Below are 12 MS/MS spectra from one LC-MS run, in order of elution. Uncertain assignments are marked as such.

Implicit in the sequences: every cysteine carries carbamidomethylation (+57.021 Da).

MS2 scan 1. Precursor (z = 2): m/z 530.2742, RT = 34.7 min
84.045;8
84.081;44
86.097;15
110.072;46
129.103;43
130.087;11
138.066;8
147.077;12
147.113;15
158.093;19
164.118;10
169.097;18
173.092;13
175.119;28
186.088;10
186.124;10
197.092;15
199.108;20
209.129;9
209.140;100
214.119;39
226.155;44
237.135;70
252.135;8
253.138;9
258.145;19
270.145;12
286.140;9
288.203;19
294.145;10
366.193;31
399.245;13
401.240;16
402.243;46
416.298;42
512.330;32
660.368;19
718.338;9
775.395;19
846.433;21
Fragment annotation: none made
Interpretation: unassigned

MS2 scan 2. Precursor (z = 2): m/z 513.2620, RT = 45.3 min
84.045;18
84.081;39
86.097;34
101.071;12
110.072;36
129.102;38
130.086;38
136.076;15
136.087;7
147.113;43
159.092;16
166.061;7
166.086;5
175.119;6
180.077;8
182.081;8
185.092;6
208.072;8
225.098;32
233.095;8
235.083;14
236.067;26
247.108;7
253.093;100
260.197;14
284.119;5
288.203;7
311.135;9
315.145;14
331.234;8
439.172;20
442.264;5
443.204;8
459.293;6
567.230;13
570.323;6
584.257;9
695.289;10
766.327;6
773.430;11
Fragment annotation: 147.113 -> y1+; 260.197 -> y2+; 331.234 -> y3+; 459.293 -> y4+; 773.430 -> y6+; 253.093 -> b2+; 439.172 -> b3+; 567.230 -> b4+; 284.119 -> b4++; 695.289 -> b5+; 766.327 -> b6+; 129.102 -> y1-H2O+; 130.086 -> y1-NH3+; 442.264 -> y4-NH3+; 570.323 -> y5-NH3+; 235.083 -> b2-H2O+; 225.098 -> a2+; 315.145 -> int WQ; 443.204 -> int WQQ; 84.045 -> immonium Q-NH3; 84.081 -> immonium K-NH3; 86.097 -> immonium L/I; 101.071 -> immonium Q; 110.072 -> immonium H; 159.092 -> immonium W
Interpretation: DHWQQALK
Assignment confidence: 99%
Mods: none; Share of listed intensity explained: 80%; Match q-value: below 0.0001; Order not fixed by the main ion series: D1-H2

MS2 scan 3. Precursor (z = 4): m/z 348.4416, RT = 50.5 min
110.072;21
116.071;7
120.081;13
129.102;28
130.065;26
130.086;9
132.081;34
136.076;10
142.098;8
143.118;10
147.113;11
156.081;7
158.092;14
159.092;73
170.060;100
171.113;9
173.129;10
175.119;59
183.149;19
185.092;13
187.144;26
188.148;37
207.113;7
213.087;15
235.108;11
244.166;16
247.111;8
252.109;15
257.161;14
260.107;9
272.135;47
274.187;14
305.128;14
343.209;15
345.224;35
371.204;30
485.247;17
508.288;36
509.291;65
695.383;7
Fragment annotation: 147.113 -> y1+; 485.247 -> y4+; 695.383 -> y6+; 272.135 -> b2+; 371.204 -> b3+; 129.102 -> y1-H2O+; 130.086 -> y1-NH3+; 343.209 -> a3+; 110.072 -> immonium H
Interpretation: RDVLPDPIHNSK
Assignment confidence: 90%
Mods: none; Share of listed intensity explained: 20%; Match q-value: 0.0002; Order not fixed by the main ion series: R1-D2, L4-D6, P7-I8, H9-S11

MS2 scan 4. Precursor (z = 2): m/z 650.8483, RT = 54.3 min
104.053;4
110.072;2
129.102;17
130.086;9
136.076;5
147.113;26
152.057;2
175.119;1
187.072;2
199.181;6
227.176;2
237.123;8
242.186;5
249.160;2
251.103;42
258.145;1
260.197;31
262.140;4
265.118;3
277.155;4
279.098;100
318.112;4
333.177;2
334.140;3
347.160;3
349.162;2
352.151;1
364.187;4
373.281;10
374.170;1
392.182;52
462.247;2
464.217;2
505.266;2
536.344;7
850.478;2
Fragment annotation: 147.113 -> y1+; 850.478 -> y7+; 265.118 -> b2+; 352.151 -> b3+; 129.102 -> y1-H2O+; 130.086 -> y1-NH3+; 258.145 -> y2-H2O+; 334.140 -> b3-H2O+; 237.123 -> a2+; 110.072 -> immonium H; 136.076 -> immonium Y
Interpretation: TYSVPNHIIEK
Assignment confidence: 90%
Mods: none; Share of listed intensity explained: 21%; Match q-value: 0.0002; Order not fixed by the main ion series: T1-Y2, P5-E10

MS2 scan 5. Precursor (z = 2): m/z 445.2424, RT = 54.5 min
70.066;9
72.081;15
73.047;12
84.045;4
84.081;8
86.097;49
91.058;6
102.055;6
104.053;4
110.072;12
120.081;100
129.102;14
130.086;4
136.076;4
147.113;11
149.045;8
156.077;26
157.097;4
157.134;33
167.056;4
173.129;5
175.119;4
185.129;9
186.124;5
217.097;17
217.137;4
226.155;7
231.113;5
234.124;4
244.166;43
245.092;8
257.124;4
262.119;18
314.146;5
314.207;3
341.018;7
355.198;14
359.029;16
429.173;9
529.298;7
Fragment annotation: 147.113 -> y1+; 244.166 -> y2+; 529.298 -> y5+; 262.119 -> b2+; 129.102 -> y1-H2O+; 130.086 -> y1-NH3+; 226.155 -> y2-H2O+; 355.198 -> y3-H2O+; 245.092 -> b2-NH3+; 234.124 -> a2+; 157.097 -> int VG; 70.066 -> immonium P; 72.081 -> immonium V; 84.045 -> immonium E-H2O; 84.081 -> immonium K-NH3; 102.055 -> immonium E; 120.081 -> immonium F
Interpretation: FNVGVEPK
Assignment confidence: 99%
Mods: none; Share of listed intensity explained: 53%; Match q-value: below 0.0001; Order not fixed by the main ion series: F1-N2, G4-E6

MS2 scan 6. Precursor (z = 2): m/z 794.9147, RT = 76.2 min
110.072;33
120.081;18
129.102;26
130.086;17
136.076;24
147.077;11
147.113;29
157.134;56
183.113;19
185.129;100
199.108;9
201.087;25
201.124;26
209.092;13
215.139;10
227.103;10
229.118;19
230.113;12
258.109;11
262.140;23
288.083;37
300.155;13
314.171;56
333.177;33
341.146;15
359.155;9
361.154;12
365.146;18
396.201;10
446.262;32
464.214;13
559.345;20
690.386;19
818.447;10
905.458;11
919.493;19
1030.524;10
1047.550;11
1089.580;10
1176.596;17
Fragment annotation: 147.113 -> y1+; 262.140 -> y2+; 333.177 -> y3+; 446.262 -> y4+; 559.345 -> y5+; 690.386 -> y6+; 818.447 -> y7+; 919.493 -> y8+; 1047.550 -> y9+; 1176.596 -> y10+; 185.129 -> b2+; 314.171 -> b3+; 129.102 -> y1-H2O+; 130.086 -> y1-NH3+; 1030.524 -> y9-NH3+; 157.134 -> a2+; 201.087 -> int AE; 201.124 -> int EV-CO; 229.118 -> int EV; 230.113 -> int QT; 258.109 -> int EQ; 300.155 -> int AEV; 341.146 -> int EQT-H2O; 359.155 -> int EQT; 361.154 -> int TQM
Interpretation: LAEVEQTQMLLADK
Assignment confidence: 65%
Other contenders: LAEVEQTQMLIADK (35%)
These differ only by I and L, which have the same mass.

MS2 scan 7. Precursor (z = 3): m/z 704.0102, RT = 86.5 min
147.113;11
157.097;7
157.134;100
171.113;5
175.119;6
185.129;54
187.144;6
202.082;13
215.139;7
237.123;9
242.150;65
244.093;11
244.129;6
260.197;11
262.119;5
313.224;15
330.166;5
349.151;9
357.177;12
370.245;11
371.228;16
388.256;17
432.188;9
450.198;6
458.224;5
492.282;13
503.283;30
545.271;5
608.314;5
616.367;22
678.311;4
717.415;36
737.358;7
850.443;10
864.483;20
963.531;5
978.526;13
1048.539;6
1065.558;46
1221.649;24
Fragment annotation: 175.119 -> y1+; 608.314 -> y5+; 737.358 -> y6+; 850.443 -> y7+; 963.531 -> y8+; 237.123 -> a2+
Interpretation: TYYHNMVTHLLEAAYQR
Assignment confidence: 90%
Mods: none; Share of listed intensity explained: 6%; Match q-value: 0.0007; Order not fixed by the main ion series: T1-H9, A13-Q16
Likely also present: AIGVSNFTLDQLK, charge 2, m/z 703.39; its peaks: 147.113 -> y1+; 185.129 -> b2+; 242.150 -> b3+; 260.197 -> y2+; 388.256 -> y3+; 503.283 -> y4+; 616.367 -> y5+; 717.415 -> y6+; 864.483 -> y7+; 978.526 -> y8+; 1065.558 -> y9+; 1221.649 -> y11+

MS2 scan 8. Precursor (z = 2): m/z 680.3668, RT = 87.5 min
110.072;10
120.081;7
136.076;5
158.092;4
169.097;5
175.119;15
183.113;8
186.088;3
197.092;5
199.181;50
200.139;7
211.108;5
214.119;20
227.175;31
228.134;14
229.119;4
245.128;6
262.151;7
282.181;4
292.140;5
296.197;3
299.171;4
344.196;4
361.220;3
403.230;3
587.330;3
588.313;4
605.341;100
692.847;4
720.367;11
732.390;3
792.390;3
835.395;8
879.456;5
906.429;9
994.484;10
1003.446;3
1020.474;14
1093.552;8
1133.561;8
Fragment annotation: 175.119 -> y1+; 262.151 -> y2+; 361.220 -> y3+; 605.341 -> y5+; 720.367 -> y6+; 835.395 -> y7+; 906.429 -> y8+; 1020.474 -> y9+; 1133.561 -> y10+; 227.175 -> b2+; 158.092 -> y1-NH3+; 344.196 -> y3-NH3+; 587.330 -> y5-H2O+; 588.313 -> y5-NH3+; 1003.446 -> y9-NH3+; 199.181 -> a2+; 186.088 -> int NA; 200.139 -> int LN-CO; 228.134 -> int LN; 245.128 -> int PF; 299.171 -> int LNA; 120.081 -> immonium F
Interpretation: LLLNADDPFVSR
Assignment confidence: 99%
Mods: none; Share of listed intensity explained: 75%; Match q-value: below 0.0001; Order not fixed by the main ion series: P8-F9

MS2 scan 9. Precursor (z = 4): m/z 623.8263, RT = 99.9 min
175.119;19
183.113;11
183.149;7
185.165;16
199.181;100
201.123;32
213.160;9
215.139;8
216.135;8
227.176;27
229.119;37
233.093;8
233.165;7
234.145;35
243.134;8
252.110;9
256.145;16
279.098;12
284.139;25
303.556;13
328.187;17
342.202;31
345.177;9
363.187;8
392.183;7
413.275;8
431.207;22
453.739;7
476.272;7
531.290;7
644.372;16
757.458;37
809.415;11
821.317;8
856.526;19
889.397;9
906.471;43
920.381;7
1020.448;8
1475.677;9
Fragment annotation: 234.145 -> y2+; 363.187 -> y3+; 476.272 -> y4+; 809.415 -> y6+; 906.471 -> y7+; 453.739 -> y7++; 1475.677 -> y12+; 227.176 -> b2+; 216.135 -> y2-H2O+; 345.177 -> y3-H2O+; 199.181 -> a2+; 328.187 -> int DLV; 342.202 -> int ILD; 431.207 -> int PWF
Interpretation: LILDLVVNHTSDEHPWFIESK
Assignment confidence: 90%
Mods: none; Share of listed intensity explained: 48%; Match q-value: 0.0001; Order not fixed by the main ion series: L3-H9, T10-H14, W16-F17, S20-K21

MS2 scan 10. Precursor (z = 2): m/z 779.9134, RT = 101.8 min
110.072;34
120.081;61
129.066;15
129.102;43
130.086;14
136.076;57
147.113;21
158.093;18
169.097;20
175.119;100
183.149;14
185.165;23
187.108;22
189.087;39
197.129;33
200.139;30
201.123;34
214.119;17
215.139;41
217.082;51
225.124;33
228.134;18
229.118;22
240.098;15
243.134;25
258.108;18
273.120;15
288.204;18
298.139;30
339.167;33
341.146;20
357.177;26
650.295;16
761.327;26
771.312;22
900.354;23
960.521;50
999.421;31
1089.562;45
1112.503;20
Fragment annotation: 175.119 -> y1+; 288.204 -> y2+; 960.521 -> y8+; 1089.562 -> y9+; 243.134 -> b2+; 357.177 -> b3+; 158.093 -> y1-NH3+; 225.124 -> b2-H2O+; 339.167 -> b3-H2O+; 215.139 -> a2+
Interpretation: ELNIEGEEIMLLR
Assignment confidence: 99%
Mods: none; Share of listed intensity explained: 33%; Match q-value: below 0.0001; Order not fixed by the main ion series: E1-L2, G6-L11

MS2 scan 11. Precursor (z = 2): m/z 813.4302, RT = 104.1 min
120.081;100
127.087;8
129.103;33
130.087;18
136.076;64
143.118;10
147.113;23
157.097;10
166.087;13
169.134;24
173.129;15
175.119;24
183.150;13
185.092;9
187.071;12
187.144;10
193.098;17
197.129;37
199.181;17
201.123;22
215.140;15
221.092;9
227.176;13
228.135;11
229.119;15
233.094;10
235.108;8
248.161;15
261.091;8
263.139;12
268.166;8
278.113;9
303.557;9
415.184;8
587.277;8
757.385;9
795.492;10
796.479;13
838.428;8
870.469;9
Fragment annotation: 147.113 -> y1+; 587.277 -> y5+; 757.385 -> y7+; 870.469 -> y8+; 157.097 -> b2+; 415.184 -> b4+; 130.087 -> y1-NH3+; 129.103 -> a2+
Interpretation: VGEEVEIIGLHDTSK
Assignment confidence: 75%

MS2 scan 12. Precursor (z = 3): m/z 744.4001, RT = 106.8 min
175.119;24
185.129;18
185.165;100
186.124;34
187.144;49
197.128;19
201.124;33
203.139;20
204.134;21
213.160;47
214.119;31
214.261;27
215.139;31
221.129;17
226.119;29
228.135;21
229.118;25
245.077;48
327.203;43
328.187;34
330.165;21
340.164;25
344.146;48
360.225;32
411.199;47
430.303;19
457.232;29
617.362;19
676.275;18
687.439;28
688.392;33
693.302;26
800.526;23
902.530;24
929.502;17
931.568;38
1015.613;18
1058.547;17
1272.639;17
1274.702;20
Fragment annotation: 204.134 -> y2+; 360.225 -> y4+; 617.362 -> y7+; 688.392 -> y8+; 902.530 -> y10+; 1015.613 -> y11+; 693.302 -> b6+; 186.124 -> y2-H2O+; 676.275 -> b6-NH3+
Interpretation: MNNYGIPQNAIITIAGTVGVGK
Assignment confidence: 90%
Mods: none; Share of listed intensity explained: 19%; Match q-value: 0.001; Order not fixed by the main ion series: M1-I6, P7-I11, T13-I14, G16-V18, G19-V20, G21-K22

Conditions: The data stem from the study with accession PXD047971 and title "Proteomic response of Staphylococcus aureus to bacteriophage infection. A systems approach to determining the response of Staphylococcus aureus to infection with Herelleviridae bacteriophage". Species sampled: Staphylococcus aureus. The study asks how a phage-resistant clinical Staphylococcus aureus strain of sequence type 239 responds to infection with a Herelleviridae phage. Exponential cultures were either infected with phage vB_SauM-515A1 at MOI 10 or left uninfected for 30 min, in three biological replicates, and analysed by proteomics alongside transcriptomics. Cells were lysed with lysostaphin and deoxycholate, reduced with TCEP, alkylated with chloroacetamide, precipitated with chloroform-methanol, digested with trypsin and desalted on C18. Analysis was by nanoLC reversed-phase C18 on a Q Exactive HF-X with nano-ESI. Conditions of this sample: strain: SA191REV (sequence type 239); material: cells; medium: LB. Peptides were generated by digestion with trypsin.